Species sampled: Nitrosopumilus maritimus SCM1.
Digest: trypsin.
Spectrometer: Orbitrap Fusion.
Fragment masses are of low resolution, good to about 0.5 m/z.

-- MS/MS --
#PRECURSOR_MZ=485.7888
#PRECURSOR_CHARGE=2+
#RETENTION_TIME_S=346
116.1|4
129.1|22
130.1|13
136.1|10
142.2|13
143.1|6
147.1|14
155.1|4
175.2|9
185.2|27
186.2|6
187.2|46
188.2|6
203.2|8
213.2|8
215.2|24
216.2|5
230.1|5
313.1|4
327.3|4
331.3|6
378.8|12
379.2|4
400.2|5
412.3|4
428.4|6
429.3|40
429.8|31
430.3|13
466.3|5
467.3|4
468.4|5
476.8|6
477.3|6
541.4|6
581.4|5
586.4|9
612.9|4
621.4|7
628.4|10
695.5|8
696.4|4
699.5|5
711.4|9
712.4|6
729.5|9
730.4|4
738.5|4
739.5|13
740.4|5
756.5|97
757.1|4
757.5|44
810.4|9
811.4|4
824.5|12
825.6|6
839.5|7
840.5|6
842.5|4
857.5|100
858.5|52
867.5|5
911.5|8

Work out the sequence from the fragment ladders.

The neutral mass calculated from the precursor m/z 485.7888 and charge 2+ is 969.563 Da.

Reading the y ions from the C-terminus, with water plus a proton (19.018) as the start:
y1 147.1: +128.1 = K/Q
y 430.3: +283.2 = a gap (could be P + W, in either order)
y 586.4: +156.1 = R
y 699.5: +113.1 = L/I
y 756.5: +57.0 = G
y 857.5: +101.0 = T
Interval from the last y ion to the full peptide (MH+): 113.1 = L/I

b ladder, starting at 1.007 for a proton, read from the N-terminus:
b2 215.2: +214.2 = a gap (could be D + V, or L/I + T, in either order)
b 541.4: +326.2 = maybe Y + Y
b 695.5: +154.1 = a gap (could be G + P, in either order)
b 824.5: +129.0 = E
Mass difference, last b ion to MH+ minus H2O: 128.1 = K/Q

That gives LTGLR[gap 154.1]E(K/Q); these steps do not settle the rest. L stands for leucine or isoleucine, which have the same mass.

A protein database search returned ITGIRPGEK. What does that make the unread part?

154.1: PG, 154.074 by calculation
Its calculated mass is 969.561 Da, and the precursor gives 969.563.

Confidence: almost certain, 99%
Fragment ions: y1-H2O (129.1); y1 (147.1); a2 (187.2); b2 (215.2); y7²⁺ (378.8); y4-H2O (412.3); y8²⁺ (429.3); y4 (430.3); precursor-H2O²⁺ (476.8); b5 (541.4); y5 (586.4); b6-NH3 (621.4); b7 (695.5); b7 M+1 (696.4); y6 (699.5); y7-H2O (738.5); y7-NH3 (739.5); y7-NH3 M+1 (740.4); y7 (756.5); b8 (824.5); b8 M+1 (825.6); y8-H2O (839.5); y8 (857.5); y8 M+1 (858.5)